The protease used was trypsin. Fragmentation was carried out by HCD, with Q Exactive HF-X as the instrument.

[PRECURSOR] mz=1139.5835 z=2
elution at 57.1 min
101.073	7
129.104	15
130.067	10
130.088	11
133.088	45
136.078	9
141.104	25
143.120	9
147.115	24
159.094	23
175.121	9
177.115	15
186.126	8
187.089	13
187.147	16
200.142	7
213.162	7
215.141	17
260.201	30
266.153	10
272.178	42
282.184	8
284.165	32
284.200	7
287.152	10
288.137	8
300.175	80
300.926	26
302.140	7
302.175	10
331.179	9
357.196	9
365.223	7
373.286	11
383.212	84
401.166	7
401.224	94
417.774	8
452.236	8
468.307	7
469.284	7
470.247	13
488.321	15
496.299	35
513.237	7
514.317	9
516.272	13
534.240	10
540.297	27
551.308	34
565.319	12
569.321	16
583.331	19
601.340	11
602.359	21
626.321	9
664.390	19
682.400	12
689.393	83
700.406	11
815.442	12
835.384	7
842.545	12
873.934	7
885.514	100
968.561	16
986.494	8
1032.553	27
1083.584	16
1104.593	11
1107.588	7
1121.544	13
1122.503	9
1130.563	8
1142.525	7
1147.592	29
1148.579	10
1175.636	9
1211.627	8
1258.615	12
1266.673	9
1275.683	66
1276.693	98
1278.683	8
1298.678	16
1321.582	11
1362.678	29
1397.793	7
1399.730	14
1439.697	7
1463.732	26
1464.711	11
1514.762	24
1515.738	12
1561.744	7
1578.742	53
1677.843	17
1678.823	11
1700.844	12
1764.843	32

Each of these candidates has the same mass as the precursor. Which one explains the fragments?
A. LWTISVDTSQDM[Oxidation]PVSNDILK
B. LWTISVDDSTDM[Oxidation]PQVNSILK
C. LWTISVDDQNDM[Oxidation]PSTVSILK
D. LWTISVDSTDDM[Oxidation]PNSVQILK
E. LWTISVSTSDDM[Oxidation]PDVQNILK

Answer: A
Matched b and y fragment ions: 16 for A, 11 for B, 11 for C, 11 for D and 9 for E.

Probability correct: 0.99
Ions assigned:
101.073 imm(Q)
129.104 y1-H2O
130.088 y1-NH3
147.115 y1
159.094 imm(W)
187.147 internal-TI-CO
215.141 internal-TI
260.201 y2
266.153 internal-PVS-H2O
272.178 a2
284.165 internal-PVS
288.137 internal-WT
300.175 b2
302.140 internal-SVD
302.175 internal-TIS
373.286 y3
383.212 b3-H2O
401.224 b3
496.299 b4-H2O
513.237 internal-PVSND
583.331 b5-H2O
601.340 b5
602.359 y5
626.321 internal-PVSNDI
682.400 b6-H2O
689.393 y6
700.406 b6
815.442 b7
873.934 y16-H2O(2+)
885.514 y8
968.561 y9-CH4SO
1032.553 y9
1083.584 y10-CH4SO
1107.588 prec-CH4SO(2+)
1147.592 y10
1258.615 y11-NH3
1298.678 y12-CH4SO
1362.678 y12
1399.730 y13-CH4SO
1463.732 y13
1514.762 y14-CH4SO
1578.742 y14
1764.843 y16